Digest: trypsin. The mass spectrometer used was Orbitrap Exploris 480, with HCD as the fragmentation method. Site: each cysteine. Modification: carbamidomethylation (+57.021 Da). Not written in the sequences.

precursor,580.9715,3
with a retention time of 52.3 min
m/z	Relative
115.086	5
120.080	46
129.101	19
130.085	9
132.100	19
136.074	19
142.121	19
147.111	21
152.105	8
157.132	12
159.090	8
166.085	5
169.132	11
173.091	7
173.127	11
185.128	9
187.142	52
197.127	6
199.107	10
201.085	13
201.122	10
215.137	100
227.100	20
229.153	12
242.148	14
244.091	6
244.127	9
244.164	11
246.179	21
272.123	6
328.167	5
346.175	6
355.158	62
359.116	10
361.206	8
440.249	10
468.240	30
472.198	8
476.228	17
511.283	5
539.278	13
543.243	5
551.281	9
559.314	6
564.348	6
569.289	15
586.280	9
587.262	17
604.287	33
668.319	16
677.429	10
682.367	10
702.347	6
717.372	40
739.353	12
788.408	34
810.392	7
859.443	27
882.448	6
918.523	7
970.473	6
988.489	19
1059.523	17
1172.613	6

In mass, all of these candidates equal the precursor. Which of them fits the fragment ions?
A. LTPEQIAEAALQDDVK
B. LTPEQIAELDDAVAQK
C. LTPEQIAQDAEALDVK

Choice A, LTPEQIAEAALQDDVK. Matched b and y fragment ions: 15 for A, 9 for B and 9 for C.

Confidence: near certain
Marked peaks: 129.101 = y1-H2O | 130.085 = y1-NH3 | 147.111 = y1 | 157.132 = int IA-CO | 173.091 = int AE-CO | 185.128 = int IA | 187.142 = a2 | 197.127 = b2-H2O | 199.107 = int TP | 201.085 = int AE | 215.137 = b2 | 227.100 = int PE | 229.153 = y2-NH3 | 242.148 = int QI | 244.091 = int QD | 246.179 = y2 | 272.123 = int AEA | 355.158 = int PEQ | 359.116 = int QDD | 361.206 = y3 | 468.240 = int PEQI | 472.198 = int LQDD | 476.228 = y4 | 539.278 = int PEQIA | 551.281 = b5-H2O | 569.289 = b5 | 586.280 = y5-H2O | 587.262 = y5-NH3 | 604.287 = y5 | 668.319 = int PEQIAE | 682.367 = b6 | 717.372 = y6 | 788.408 = y7 | 859.443 = y8 | 882.448 = b8 | 970.473 = y9-H2O | 988.489 = y9 | 1059.523 = y10 | 1172.613 = y11